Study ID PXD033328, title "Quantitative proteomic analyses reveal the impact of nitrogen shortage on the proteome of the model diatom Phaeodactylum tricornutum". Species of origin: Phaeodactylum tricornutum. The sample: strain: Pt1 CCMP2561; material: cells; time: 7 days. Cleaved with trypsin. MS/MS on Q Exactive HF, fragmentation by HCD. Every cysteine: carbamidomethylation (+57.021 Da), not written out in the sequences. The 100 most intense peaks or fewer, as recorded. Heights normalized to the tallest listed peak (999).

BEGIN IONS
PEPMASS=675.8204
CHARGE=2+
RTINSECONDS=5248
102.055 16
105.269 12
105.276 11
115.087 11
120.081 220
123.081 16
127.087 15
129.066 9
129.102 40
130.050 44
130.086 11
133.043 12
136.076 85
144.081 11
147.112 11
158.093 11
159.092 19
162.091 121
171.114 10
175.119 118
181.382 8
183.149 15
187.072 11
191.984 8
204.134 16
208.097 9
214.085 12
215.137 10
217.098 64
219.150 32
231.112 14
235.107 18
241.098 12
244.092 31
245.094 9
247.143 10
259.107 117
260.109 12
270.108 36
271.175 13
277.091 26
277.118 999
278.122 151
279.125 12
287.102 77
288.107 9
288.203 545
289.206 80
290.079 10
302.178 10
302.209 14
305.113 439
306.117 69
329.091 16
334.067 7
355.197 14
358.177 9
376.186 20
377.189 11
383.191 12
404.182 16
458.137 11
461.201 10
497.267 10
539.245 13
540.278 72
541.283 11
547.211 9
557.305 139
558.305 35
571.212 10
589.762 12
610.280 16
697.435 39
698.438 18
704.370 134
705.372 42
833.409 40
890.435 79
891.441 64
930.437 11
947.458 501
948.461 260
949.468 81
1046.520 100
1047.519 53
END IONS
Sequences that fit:
#1 (+42.01)-DFVGGEFPGDLR [80%]
#2 other [20%]
Fragment matches: 102.055 = imm E, 120.081 = imm F, 130.050 = a1, 158.093 = y1-17, 175.119 = y1, 187.072 = internal-GE, 219.150 = internal-FV-28, 244.092 = internal-GGE, 245.094 = internal-GGE M+1, 247.143 = internal-FV, 270.108 = internal-PGD, 271.175 = y2-17, 277.118 = a2, 278.122 = a2 M+1, 279.125 = a2 M+2, 287.102 = b2-18, 288.107 = b2-18 M+1, 288.203 = y2, 289.206 = y2 M+1, 305.113 = b2, 306.117 = b2 M+1, 376.186 = a3, 377.189 = a3 M+1, 383.191 = internal-PGDL, 404.182 = b3, 461.201 = b4, 540.278 = y5-17, 541.283 = y5-17 M+1, 557.305 = y5, 558.305 = y5 M+1, 704.370 = y6, 705.372 = y6 M+1, 833.409 = y7, 890.435 = y8, 891.441 = y8 M+1, 930.437 = y9-17, 947.458 = y9, 948.461 = y9 M+1, 949.468 = y9 M+2, 1046.520 = y10, 1047.519 = y10 M+1